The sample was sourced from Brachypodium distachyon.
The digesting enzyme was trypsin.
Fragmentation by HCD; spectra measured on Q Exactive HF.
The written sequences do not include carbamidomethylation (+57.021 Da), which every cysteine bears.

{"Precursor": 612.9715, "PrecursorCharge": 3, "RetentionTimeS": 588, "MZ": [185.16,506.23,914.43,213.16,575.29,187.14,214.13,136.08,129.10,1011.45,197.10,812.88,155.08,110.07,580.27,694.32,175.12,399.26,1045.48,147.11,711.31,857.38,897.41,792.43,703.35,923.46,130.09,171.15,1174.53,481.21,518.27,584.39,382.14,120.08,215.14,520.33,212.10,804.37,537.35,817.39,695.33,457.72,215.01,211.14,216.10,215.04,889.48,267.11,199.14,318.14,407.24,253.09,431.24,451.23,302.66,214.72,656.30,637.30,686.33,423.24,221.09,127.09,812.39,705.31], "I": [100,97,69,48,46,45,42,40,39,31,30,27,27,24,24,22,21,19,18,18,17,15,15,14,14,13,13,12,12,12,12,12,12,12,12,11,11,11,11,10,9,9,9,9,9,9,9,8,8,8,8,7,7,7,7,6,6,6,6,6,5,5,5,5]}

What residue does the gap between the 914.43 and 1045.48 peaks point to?
The step is 131.05; methionine (M) has residue mass 131.04 and matches it.

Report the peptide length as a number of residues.
Its length is 16 residues.

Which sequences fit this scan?
IVVVDHEMPNQGSQQR
Estimated confidence: 99%

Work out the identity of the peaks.
- immonium H, 110.07
- VV-CO internal, 171.15
- y1, 175.12
- a2, 185.16
- VV internal, 199.14
- PN internal, 212.10
- b2, 213.16
- SQ internal, 216.10
- DH internal, 253.09
- HE internal, 267.11
- DHE internal, 382.14
- y3, 431.24
- VVDH internal, 451.23
- y8²⁺, 457.72
- VDHE internal, 481.21
- y4, 518.27
- y5, 575.29
- y11²⁺, 656.30
- y6-NH3, 686.33
- b13-NH3²⁺, 695.33
- y6, 703.35
- y12-NH3²⁺, 705.31
- b7, 792.43
- y14-NH3²⁺, 804.37
- y14²⁺, 812.88
- y7, 817.39
- y8-NH3, 897.41
- y8, 914.43
- b8, 923.46
- y9, 1045.48
- y10, 1174.53

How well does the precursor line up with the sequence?
The computed m/z is 612.9722; the error is therefore -1.2 ppm.

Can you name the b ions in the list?
b2, b7 and b8.

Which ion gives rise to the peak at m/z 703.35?
At m/z 703.35 the ion is y6, which denotes the last 6 residues (QGSQQR), charge 1+.

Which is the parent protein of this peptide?
Phospholipase D (LOC100826235, I1HCG5), residues 337 to 352.